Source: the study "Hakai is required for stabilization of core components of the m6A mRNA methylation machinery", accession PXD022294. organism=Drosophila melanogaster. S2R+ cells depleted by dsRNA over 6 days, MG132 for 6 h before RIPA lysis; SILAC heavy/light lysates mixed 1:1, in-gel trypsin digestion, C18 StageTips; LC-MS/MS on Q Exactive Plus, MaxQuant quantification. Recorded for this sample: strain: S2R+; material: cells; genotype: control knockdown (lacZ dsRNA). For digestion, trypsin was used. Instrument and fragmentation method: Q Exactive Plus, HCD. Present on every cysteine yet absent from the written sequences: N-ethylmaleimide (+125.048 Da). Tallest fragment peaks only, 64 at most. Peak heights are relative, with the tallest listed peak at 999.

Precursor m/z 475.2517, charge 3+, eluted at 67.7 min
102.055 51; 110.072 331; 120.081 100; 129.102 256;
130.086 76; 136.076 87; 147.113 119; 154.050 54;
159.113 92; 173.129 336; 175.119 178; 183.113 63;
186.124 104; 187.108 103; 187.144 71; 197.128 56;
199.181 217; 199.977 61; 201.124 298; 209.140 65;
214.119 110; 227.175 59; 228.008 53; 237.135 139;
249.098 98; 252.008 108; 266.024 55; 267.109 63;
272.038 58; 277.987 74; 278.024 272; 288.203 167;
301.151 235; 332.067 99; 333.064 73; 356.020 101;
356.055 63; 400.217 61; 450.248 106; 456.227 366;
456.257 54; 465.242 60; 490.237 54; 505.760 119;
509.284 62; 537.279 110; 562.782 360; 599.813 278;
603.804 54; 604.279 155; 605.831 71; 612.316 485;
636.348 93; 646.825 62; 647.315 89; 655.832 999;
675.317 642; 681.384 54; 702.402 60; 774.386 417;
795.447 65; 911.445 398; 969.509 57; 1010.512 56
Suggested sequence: ISVNVHVANNSNR
Confidence in the match: 0.99
Runners-up: none close
Modified residues: none
From protein: Kurtz arrestin (krz, Q9V393)
Taxon: Drosophila melanogaster
Measured neutral mass: 1422.733 Da
Stretches of unproven order: N10-N12
Fragment assignments:
mz,ion
175.12,y1
490.24,y4
604.28,y5
675.32,y6
774.39,y7
911.45,y8
456.23,y8^2+
1010.51,y9
505.76,y9^2+
562.78,y10^2+
612.32,y11^2+
655.83,y12^2+
201.12,b2
603.80,y11-NH3^2+
646.83,y12-H2O^2+
647.32,y12-NH3^2+
183.11,b2-H2O
173.13,a2
159.11,internal SV-CO
186.12,internal VN-CO
187.11,internal SV
209.14,internal VH-CO
214.12,internal VN
237.14,internal VH
301.15,internal SVN
400.22,internal SVNV
450.25,internal VNVH
110.07,H immonium